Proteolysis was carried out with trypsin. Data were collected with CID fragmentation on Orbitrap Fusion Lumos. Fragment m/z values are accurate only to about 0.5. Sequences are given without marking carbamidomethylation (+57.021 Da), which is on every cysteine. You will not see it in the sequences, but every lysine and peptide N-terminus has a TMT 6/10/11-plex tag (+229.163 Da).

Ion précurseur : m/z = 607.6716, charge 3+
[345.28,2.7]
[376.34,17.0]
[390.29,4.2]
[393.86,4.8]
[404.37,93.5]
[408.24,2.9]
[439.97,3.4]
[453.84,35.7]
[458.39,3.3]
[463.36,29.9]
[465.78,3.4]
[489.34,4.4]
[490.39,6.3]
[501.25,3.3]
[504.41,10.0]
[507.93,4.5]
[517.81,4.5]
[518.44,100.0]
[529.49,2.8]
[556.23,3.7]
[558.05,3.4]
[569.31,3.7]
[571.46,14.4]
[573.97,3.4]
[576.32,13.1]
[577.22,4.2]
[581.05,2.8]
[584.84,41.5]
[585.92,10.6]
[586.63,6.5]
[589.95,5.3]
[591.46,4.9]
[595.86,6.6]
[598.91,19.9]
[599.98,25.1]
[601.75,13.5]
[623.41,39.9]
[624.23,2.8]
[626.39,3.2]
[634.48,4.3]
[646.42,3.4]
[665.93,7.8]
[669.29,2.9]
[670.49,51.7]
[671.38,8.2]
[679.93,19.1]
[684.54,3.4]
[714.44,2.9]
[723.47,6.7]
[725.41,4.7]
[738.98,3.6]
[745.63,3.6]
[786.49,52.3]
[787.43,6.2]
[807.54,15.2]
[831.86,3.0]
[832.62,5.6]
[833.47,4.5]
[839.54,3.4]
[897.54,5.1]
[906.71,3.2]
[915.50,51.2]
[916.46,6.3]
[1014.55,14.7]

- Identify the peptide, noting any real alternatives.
  DLLVHVEYCSK [near certain]

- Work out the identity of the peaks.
  518.44,b(7)++
404.37,b(5)++
786.49,y(4)+
670.49,b(4)+
915.50,y(5)+
623.41,y(3)+
453.84,b(6)++
463.36,y(2)+
599.98,b(8)++
679.93,b(9)++
376.34,y(1)+
807.54,b(5)+
1014.55,y(6)+
571.46,b(3)+
601.75,parent-H2O+++
576.32,y(7)++
671.38,b(4)+ isotope
723.47,b(10)++
916.46,y(5)+ isotope
787.43,y(4)+ isotope
507.93,y(6)++
738.98,y(10)++
906.71,b(6)+
624.23,y(3)+ isotope
345.28,b(1)+